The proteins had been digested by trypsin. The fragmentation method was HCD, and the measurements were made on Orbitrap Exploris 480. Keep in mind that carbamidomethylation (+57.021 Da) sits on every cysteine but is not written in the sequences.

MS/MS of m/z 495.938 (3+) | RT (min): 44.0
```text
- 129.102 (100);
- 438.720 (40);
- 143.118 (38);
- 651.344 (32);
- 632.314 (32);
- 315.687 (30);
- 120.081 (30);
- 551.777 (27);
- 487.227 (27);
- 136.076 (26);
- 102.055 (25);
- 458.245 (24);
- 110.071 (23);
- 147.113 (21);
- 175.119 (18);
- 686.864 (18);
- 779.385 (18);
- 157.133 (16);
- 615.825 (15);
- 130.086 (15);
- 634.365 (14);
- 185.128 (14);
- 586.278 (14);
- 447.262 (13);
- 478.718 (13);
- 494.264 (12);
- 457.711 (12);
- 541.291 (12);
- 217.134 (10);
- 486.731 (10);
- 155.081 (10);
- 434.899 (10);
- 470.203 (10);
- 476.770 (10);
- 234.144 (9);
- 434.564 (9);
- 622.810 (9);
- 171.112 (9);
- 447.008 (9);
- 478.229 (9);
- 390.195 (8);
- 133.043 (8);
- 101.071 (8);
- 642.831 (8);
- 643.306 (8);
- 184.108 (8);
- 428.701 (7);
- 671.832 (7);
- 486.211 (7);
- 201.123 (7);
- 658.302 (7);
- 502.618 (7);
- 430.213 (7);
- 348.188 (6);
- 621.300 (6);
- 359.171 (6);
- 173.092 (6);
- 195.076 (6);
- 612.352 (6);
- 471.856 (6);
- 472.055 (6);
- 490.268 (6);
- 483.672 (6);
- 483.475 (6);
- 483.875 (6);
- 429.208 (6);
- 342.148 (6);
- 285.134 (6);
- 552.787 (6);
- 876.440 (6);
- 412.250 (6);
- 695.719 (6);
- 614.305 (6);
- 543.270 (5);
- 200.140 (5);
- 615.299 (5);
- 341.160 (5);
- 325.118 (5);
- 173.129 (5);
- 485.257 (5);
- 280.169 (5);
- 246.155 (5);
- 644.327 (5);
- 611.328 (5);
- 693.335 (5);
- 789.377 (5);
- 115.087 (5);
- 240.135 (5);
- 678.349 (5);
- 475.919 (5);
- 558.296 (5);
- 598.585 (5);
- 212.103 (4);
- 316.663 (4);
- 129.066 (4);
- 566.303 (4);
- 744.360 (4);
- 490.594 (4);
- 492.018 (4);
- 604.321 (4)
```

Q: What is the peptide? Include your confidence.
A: LAAKDLEDAN[+0.9840]RLR (highly likely, 95%)

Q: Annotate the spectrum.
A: immonium E = 102.055, a2 = 157.133, y1 = 175.119, b2 = 185.128, y4++ = 280.169, y5++ = 315.687, y7-NH3++ = 429.208, y11+++ = 434.564, y11+++ 13C = 434.899, y12+++ = 458.245, y8-H2O++ = 485.257, precursor-NH3+++ = 490.268, y8++ = 494.264, y9-NH3++ = 543.270, y9++ = 551.777, y10++ = 615.825, y11-NH3++ = 642.831, y11++ = 651.344, y12-NH3++ = 678.349, y12++ = 686.864